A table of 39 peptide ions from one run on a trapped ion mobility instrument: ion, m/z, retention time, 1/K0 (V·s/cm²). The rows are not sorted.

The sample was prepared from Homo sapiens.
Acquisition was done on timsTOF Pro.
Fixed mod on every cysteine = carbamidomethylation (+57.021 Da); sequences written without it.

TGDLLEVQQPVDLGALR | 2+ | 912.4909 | 78.8 min | 1.127
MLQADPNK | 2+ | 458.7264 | 19.2 min | 0.832
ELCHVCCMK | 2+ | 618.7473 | 22.7 min | 0.944
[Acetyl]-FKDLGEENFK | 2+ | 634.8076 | 52.1 min | 0.942
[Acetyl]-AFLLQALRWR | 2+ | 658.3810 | 68.3 min | 0.945
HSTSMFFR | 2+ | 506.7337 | 32.2 min | 0.857
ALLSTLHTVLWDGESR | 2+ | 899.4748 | 74.1 min | 1.163
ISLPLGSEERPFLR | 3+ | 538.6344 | 65.8 min | 0.864
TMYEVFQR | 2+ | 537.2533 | 46.5 min | 0.872
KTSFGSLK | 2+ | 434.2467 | 16.4 min | 0.800
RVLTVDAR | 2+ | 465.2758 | 20.1 min | 0.832
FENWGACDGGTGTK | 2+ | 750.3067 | 36.3 min | 1.001
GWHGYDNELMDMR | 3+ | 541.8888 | 54.1 min | 0.785
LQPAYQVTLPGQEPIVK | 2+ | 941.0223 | 66.7 min | 1.185
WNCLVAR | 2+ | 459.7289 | 36.3 min | 0.812
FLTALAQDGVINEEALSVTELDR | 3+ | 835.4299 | 93.6 min | 1.059
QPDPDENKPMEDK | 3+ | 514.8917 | 19.1 min | 0.825
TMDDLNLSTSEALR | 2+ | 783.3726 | 58.8 min | 1.027
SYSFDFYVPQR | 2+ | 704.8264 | 67.9 min | 0.989
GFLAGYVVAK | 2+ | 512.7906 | 56.1 min | 0.892
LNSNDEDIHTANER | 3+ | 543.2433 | 21.2 min | 0.835
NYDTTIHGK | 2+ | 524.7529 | 15.8 min | 0.854
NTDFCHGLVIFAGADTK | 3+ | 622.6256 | 66.5 min | 0.891
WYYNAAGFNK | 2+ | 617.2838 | 50.0 min | 0.915
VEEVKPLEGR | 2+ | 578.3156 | 25.6 min | 0.915
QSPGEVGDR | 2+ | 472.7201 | 10.5 min | 0.800
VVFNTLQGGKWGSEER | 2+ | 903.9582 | 48.6 min | 1.170
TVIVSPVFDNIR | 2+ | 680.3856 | 68.7 min | 0.987
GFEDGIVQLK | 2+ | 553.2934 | 58.1 min | 0.912
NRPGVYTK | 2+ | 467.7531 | 1.7 min | 0.812
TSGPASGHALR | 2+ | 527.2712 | 10.4 min | 0.866
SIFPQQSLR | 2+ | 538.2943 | 46.5 min | 0.881
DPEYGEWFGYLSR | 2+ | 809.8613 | 84.5 min | 1.025
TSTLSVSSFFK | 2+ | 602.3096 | 68.7 min | 0.906
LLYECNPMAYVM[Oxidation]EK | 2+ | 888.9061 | 68.4 min | 1.094
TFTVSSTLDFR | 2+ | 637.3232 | 64.1 min | 0.937
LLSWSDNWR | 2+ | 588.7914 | 21.3 min | 0.876
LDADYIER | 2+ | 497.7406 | 39.8 min | 0.851
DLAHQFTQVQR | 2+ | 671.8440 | 42.0 min | 0.952